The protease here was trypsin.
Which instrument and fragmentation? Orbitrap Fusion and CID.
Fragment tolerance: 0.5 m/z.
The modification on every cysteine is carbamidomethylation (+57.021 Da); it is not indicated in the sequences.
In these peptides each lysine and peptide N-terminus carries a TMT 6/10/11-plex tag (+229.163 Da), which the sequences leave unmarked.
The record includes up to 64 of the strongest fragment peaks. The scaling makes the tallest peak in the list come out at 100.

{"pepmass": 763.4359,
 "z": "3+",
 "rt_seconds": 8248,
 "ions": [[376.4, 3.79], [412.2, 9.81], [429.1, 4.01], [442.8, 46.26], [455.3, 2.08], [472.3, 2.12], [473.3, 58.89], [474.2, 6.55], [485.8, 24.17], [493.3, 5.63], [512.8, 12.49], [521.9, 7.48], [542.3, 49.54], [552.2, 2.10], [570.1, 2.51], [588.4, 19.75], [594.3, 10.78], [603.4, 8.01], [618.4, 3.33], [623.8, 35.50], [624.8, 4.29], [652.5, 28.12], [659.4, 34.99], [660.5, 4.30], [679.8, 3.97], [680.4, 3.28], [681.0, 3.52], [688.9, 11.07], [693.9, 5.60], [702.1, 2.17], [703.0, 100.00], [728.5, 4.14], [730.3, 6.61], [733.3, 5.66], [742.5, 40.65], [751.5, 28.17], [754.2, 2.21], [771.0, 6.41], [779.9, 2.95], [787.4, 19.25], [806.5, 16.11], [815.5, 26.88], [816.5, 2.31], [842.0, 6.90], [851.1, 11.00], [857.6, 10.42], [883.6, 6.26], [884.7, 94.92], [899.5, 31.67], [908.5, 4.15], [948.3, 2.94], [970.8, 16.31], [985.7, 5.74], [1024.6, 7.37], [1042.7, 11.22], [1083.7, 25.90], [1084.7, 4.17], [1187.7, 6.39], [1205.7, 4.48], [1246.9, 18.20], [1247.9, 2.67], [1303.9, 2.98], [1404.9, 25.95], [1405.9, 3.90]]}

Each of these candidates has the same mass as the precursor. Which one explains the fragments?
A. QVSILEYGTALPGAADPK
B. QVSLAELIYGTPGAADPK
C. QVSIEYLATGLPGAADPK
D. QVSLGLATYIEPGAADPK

B
Matched b and y ion counts: 12 for A, 22 for B, 11 for C and 10 for D.

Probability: 99%
Peak labels:
703.0,b11^2
884.7,y7
473.3,y2
542.3,b8^2
442.8,y7^2
742.5,b12-18^2
623.8,b9^2
659.4,y4
899.5,b16-18^2
751.5,b12^2
652.5,b10^2
815.5,b14^2
1404.9,b11
1083.7,b8
485.8,b7^2
588.4,y3
787.4,y6
1246.9,b9
970.8,b7
806.5,b14-18^2
512.8,y9-18^2
1042.7,y9
851.1,b15^2
857.6,b6
603.4,y10^2
521.9,y9^2
1024.6,y9-18
842.0,b15-18^2
730.3,y5
474.2,y2 iso1
771.0,b13-18^2
1187.7,y10-18
985.7,y8
1205.7,y10
660.5,y4 iso1
1084.7,b8 iso1
728.5,b5
1405.9,b11 iso1
376.4,y1
1303.9,b10
779.9,b13^2
1247.9,b9 iso1